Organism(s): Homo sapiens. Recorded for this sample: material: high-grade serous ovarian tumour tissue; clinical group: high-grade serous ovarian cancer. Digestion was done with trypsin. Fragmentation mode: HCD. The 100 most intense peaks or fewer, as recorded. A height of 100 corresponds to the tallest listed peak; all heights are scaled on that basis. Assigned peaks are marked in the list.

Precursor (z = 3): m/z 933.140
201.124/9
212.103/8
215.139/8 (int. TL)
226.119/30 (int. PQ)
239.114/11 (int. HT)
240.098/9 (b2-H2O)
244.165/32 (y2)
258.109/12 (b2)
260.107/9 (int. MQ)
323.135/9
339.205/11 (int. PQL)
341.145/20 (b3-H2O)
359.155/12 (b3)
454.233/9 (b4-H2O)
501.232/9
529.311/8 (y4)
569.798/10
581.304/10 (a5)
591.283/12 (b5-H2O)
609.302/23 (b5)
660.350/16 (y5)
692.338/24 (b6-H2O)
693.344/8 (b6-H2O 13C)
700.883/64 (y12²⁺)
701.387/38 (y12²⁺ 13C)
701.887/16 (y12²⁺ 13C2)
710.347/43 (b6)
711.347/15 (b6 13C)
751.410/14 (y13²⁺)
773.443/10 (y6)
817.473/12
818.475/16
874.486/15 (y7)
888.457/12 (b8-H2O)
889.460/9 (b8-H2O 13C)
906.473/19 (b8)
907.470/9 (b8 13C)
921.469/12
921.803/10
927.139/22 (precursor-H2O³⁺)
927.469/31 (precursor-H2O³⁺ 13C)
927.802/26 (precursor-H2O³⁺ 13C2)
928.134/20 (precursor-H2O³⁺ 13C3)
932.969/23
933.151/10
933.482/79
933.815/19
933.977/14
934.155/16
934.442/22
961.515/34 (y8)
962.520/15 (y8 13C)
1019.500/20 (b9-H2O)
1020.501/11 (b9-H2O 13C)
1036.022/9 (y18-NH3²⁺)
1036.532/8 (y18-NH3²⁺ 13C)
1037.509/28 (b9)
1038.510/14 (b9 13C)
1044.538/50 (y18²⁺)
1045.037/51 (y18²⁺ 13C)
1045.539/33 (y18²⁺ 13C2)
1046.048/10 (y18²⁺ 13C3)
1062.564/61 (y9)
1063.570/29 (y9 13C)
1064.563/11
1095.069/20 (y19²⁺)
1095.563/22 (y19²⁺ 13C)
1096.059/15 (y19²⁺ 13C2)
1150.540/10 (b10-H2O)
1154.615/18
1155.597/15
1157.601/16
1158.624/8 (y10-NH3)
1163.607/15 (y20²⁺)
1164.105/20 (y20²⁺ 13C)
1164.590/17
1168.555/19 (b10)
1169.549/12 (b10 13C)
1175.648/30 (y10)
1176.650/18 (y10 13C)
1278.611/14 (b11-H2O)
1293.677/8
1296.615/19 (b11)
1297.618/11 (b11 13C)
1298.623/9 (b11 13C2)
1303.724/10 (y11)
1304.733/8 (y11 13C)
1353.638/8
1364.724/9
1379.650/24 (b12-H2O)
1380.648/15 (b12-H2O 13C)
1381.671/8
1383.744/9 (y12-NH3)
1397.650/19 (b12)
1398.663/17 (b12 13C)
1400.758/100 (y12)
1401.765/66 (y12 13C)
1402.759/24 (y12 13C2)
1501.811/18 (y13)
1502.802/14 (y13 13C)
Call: EQTLHTPVMMQTPQLTSTIMREPK
How sure: very high, 99%
Mods: none | Chemical formula: C119H201N33O38S3 | Monoisotopic mass: 2796.3972 Da | Intensity explained: 80% | Bonds covered: 19 of 23 | Protein's organism: Homo sapiens | Residues whose order the peaks leave open: E1-Q2, P7-V8, R21-E22, P23-K24